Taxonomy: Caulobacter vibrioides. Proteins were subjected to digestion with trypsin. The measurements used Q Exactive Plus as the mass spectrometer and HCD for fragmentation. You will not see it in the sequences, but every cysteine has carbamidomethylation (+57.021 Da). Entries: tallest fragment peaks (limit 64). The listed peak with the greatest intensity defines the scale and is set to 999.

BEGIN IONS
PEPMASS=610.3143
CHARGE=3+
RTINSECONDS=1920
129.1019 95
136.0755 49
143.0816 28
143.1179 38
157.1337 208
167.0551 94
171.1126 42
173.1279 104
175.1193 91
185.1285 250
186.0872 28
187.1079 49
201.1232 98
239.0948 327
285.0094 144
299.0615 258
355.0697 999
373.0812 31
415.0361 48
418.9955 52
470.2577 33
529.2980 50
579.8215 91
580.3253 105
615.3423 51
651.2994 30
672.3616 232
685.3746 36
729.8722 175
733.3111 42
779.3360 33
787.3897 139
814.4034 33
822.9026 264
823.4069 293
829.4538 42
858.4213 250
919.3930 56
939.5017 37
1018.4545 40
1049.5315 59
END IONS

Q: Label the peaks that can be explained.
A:
mz,ion
175.1193,y1 +R
529.2980,y9^2
579.8215,y10^2 +T
615.3423,y11^2 +A
672.3616,y12^2 +N
729.8722,y13^2 +D
787.3897,y14^2 +D
822.9026,y15^2 +A
858.4213,y16^2 +A
185.1285,b2 +IA
939.5017,y8-17
470.2577,y8-17^2
814.4034,y15-17^2
157.1337,a2
580.3253,y10^2 iso1
823.4069,y15^2 iso1

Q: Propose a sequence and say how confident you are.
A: IAADDNATTPALTGWRR
Confidence: secure, 99%